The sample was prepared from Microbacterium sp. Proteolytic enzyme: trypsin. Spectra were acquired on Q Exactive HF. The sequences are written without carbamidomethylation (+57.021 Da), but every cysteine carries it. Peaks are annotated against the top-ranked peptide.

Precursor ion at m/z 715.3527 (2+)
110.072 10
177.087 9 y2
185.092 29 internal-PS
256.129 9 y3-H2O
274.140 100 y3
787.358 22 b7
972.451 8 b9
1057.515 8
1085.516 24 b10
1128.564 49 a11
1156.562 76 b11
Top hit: GTVREEDQGLAPSA
How sure: 90%
Formula: C58H96N18O24
Observed mass: 1428.691 Da